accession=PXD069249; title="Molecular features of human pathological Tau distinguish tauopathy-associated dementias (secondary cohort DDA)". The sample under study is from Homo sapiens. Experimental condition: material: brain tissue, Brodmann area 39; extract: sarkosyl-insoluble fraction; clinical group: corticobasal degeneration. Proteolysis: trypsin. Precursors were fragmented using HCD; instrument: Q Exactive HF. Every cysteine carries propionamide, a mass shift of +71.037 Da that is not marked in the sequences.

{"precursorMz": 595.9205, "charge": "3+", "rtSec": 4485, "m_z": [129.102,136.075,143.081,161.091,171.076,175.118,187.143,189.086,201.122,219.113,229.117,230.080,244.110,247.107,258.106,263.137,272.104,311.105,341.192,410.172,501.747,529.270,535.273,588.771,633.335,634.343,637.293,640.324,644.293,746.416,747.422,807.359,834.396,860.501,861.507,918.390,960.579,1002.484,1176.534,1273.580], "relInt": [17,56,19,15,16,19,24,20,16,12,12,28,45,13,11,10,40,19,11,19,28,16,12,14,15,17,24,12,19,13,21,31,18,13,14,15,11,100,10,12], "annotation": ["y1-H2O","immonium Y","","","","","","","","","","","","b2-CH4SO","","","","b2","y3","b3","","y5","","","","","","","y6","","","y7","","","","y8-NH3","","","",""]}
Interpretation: YM[Oxidation]VYMFQYDSTHGK - 90%
Modifications: oxidation on M2
Error: -7.9 ppm
Explained intensity: 26%
Protein match: Glyceraldehyde-3-phosphate dehydrogenase (GAPDH, P04406)
Location: 42-55
Species: Homo sapiens
Termini: one end was not made by the enzyme
Order taken from the database: Y1-M2, Y4-Q7, S10-T11, H12-K14